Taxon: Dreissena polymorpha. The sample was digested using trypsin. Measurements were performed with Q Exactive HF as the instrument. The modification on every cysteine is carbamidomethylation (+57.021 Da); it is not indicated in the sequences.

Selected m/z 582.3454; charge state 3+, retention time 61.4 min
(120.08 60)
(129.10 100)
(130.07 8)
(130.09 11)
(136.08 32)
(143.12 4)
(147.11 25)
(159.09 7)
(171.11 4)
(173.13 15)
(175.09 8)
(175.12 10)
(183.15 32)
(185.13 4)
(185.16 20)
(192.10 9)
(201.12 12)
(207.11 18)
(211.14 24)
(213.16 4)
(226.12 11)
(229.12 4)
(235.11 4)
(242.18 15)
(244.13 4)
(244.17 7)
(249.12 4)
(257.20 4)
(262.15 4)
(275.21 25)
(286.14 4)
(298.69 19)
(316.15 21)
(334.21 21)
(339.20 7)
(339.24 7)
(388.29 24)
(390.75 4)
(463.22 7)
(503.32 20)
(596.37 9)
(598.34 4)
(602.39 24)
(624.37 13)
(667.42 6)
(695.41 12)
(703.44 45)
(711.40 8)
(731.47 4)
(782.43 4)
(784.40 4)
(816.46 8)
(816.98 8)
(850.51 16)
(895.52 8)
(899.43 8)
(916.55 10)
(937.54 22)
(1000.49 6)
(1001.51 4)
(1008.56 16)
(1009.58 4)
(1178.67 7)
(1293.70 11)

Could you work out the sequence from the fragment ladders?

The precursor has m/z 582.3454 and charge 3+, which gives a neutral mass of 1744.014 Da.

y ions in order from the C-terminus, measured from water plus a proton (19.018):
y1 147.11: +128.09 = K
y2 275.21: +128.10 = K
y3 388.29: +113.08 = L/I
y4 503.32: +115.03 = D
y5 602.39: +99.07 = V
y6 703.44: +101.05 = T
y7 850.51: +147.07 = F
y8 937.54: +87.03 = S
y9 1008.56: +71.02 = A
y11 1178.67: +170.11 = perhaps A + V, or G + L/I (order unknown)
y12 1293.70: +115.03 = D
From the final y ion to the full peptide (MH+): 451.32 = a gap, not read here

b series, read from the N-terminus, beginning at a proton (1.007):
b2 211.14: +210.13 = perhaps L/I + P (order unknown)
b ion 624.37: +413.23 = a gap, not read here
b ion 895.52: +271.15 = a gap, not read here

Joining the ladders at b 211.14 and y 1293.70: 241.19 = perhaps K + L/I (order unknown)
Joining the ladders at b 624.37 and y 1178.67: 57.01 = G
Joining the ladders at b 624.37 and y 1008.56: 113.10 = L/I

Combined: [210.13][241.19]DGLASFTVDLKK. These steps give only the mass of each gap. Any L could be I.

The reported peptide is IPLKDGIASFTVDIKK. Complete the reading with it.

The gap of 210.13 is IP, calculated 210.137.
The gap of 241.19 is LK, calculated 241.179.
The peptide's calculated mass is 1744.013 Da.

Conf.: 0.99
Annotation: {"y1-H2O": 129.10, "immonium F": 120.08, "y6": 703.44, "a2": 183.15, "y2": 275.21, "y1": 147.11, "y3": 388.29, "b2": 211.14, "y5": 602.39, "y8": 937.54, "TVD internal": 316.15, "y4": 503.32, "SF-CO internal": 207.11, "y7": 850.51, "y9": 1008.56, "LK internal": 242.18, "TV-CO internal": 173.13, "b6": 624.37, "TV internal": 201.12, "y1-NH3": 130.09, "y12": 1293.70, "a6": 596.37, "y15++": 816.46, "b9": 895.52, "y13++": 711.40, "PLK internal": 339.24, "y11": 1178.67, "FTVD internal": 463.22, "DGI internal": 286.14, "DI internal": 229.12, "GI-CO internal": 143.12, "y2-H2O": 257.20, "KD internal": 244.13, "IA internal": 185.13, "FT internal": 249.12, "SF internal": 235.11, "GI internal": 171.11}